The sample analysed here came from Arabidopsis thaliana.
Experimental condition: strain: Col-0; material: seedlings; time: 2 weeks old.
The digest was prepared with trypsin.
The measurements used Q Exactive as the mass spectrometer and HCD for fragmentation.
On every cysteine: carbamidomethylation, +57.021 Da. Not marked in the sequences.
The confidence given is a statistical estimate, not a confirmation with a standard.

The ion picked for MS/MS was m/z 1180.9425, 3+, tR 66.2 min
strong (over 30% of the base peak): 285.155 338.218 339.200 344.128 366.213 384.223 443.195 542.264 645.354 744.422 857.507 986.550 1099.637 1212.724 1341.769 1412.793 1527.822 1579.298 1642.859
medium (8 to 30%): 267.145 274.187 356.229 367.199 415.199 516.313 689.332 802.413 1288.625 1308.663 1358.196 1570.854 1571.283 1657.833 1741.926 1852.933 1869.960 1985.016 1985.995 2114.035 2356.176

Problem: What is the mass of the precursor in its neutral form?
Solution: 3539.806 Da; that is (m/z − 1.00728) times 3.

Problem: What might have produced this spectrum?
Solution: QVGVPDMVVFLNKEDQVDDAELLELVELEVR
Confidence: very high, 99%
Runners-up: n/a

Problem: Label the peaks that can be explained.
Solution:
y2: 274.187
y4: 516.313
y5: 645.354
y6: 744.422
y7: 857.507
y8: 986.550
y9: 1099.637
y10: 1212.724
y11: 1341.769
y12: 1412.793
y13: 1527.822
y14: 1642.859
y15: 1741.926
y16: 1869.960
y17: 1985.016
y18: 2114.035
y20: 2356.176
y22^2: 1308.663
y23^2: 1358.196
y27^2: 1579.298
b3: 285.155
b4: 384.223
y16-NH3: 1852.933
b3-H2O: 267.145
b4-H2O: 366.213
b4-NH3: 367.199
a4: 356.229
internal PDM: 344.128
internal VPDM: 443.195
internal PDMVV: 542.264
internal PDMVVF: 689.332